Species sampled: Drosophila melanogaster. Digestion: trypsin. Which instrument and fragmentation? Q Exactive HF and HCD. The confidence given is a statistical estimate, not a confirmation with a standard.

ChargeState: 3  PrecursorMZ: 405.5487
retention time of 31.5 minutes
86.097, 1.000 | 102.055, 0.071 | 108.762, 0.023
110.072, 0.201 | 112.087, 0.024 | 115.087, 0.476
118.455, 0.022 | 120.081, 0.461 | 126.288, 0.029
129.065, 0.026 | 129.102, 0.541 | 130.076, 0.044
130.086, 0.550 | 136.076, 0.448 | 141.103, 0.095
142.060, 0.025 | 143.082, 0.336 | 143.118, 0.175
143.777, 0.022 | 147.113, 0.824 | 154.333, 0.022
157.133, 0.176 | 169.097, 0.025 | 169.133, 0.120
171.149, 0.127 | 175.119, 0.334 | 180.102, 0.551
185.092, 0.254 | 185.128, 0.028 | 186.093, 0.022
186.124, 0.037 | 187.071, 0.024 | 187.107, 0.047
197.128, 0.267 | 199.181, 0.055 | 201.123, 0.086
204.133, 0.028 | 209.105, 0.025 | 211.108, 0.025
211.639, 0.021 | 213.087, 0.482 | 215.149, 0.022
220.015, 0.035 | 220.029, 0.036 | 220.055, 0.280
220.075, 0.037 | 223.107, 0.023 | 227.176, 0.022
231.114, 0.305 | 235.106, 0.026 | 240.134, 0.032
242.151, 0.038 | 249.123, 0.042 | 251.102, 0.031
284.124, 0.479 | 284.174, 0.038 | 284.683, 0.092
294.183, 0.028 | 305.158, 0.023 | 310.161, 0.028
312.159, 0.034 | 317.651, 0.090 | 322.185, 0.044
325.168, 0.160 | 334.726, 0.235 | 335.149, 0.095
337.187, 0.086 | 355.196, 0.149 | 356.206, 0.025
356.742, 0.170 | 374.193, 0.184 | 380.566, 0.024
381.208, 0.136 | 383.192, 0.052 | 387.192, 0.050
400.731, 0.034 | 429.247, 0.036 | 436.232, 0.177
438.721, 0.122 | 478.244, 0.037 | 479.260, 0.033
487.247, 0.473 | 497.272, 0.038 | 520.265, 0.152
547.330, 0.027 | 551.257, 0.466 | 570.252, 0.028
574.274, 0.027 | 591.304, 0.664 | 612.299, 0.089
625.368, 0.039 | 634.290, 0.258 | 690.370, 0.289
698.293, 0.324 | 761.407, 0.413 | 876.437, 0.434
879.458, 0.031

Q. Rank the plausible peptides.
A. AAVPDAVAK(+57.02)C(+57.02)R [probable]

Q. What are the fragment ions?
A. 175.119 = y1 | 335.149 = y2 | 520.265 = y3 | 591.304 = y4 | 690.370 = y5 | 761.407 = y6 | 381.208 = y6 2+ | 876.437 = y7 | 438.721 = y7 2+ | 487.247 = y8 2+ | 325.168 = y8 3+ | 143.082 = b2 | 242.151 = b3 | 574.274 = y4-NH3 | 478.244 = y8-H2O 2+ | 115.087 = a2 | 284.124 = int(PDA) | 383.192 = int(AVPD) | 112.087 = immonium R-NH3